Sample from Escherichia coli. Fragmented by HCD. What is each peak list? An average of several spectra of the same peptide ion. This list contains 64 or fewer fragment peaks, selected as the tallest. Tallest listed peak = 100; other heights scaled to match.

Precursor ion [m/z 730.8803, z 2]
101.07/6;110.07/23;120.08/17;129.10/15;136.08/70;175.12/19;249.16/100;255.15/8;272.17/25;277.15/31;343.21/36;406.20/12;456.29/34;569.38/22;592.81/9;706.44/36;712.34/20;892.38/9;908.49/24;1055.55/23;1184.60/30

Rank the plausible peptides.
1. YIQ[+0.9840]FSDHIIAPR (99%)

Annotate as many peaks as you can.
175.12 is y1 | 272.17 is y2 | 343.21 is y3 | 456.29 is y4 | 569.38 is y5 | 706.44 is y6 | 908.49 is y8 | 1055.55 is y9 | 1184.60 is y10 | 592.81 is y10 2+ | 277.15 is b2 | 406.20 is b3 | 892.38 is b7 | 255.15 is y2-NH3 | 249.16 is a2 | 110.07 is imm H | 120.08 is imm F | 136.08 is imm Y

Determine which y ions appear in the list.
y1, y2, y3, y4, y5, y6, y8, y9 and y10.

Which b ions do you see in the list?
b2, b3 and b7.

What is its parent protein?
Metal-binding protein ZinT (zinT, P76344), residues 161 to 172.